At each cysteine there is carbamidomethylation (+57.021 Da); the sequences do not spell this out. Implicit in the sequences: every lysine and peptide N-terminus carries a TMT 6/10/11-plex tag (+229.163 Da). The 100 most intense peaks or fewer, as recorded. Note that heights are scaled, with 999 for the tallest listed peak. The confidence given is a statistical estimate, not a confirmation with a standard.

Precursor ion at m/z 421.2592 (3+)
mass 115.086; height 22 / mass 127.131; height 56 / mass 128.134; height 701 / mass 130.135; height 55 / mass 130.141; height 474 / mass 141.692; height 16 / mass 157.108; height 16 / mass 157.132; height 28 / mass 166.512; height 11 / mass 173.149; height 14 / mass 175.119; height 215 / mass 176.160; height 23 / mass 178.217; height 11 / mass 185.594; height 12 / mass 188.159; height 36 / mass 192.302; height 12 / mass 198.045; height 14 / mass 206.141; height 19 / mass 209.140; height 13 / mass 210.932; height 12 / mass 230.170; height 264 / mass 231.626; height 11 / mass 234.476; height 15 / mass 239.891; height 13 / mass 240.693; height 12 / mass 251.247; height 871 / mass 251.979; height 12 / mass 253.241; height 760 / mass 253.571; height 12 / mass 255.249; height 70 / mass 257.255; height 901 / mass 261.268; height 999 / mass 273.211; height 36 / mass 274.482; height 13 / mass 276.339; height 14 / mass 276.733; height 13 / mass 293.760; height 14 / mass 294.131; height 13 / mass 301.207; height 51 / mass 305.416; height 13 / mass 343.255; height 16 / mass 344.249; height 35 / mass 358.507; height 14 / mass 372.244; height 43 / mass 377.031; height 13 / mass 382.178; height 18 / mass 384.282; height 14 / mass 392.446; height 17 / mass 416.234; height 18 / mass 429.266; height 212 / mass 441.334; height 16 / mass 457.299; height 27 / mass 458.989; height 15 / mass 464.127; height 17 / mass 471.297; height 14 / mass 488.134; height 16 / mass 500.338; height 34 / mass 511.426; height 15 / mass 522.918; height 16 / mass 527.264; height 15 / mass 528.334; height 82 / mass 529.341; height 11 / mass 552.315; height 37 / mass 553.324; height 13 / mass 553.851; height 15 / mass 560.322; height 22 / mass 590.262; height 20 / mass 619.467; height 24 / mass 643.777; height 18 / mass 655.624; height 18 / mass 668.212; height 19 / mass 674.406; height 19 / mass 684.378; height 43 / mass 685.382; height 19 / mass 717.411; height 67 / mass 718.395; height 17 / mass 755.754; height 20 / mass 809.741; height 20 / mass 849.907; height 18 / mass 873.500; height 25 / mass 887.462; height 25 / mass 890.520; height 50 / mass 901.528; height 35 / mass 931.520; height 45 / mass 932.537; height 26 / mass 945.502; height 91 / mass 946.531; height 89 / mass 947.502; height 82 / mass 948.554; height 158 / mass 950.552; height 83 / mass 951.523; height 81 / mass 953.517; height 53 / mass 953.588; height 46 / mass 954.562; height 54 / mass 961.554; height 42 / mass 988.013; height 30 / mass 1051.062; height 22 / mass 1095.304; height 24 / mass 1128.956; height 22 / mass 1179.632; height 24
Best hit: AAGVSKDR, probability 90%
Modifications: only the fixed ones
Formula: C48[13C]8H98N14[15N]2O16
Theoretical neutral mass: 1260.7556 Da
Error: +0.2 ppm
Explained intensity: 31%
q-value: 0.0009
Protein's organism: Mytilus galloprovincialis
Measured neutral mass: 1260.756 Da
Stretches of unproven order: S5-D7
Assigned peaks: 127.131 (reporter) | 128.134 (reporter) | 130.135 (reporter) | 130.141 (reporter) | 157.108 (y1-18) | 175.119 (y1) | 230.170 (intact tag) | 273.211 (a1) | 301.207 (b1) | 344.249 (a2) | 372.244 (b2) | 429.266 (b3) | 500.338 (a4) | 528.334 (b4) | 529.341 (b4 M+1) | 717.411 (y4-17) | 873.500 (y6-17) | 890.520 (y6) | 961.554 (y7)

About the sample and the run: Sample origin: Mytilus galloprovincialis. Sample conditions: run type: fraction series; material: gills; mixed conditions: control, solvent control (acetone) and TDCPP 10 µg/L at 7 and 28 days; extract: high pH reversed-phase peptide fraction; fraction: fraction 5. Enzyme: trypsin. Instrument | LTQ Orbitrap Elite.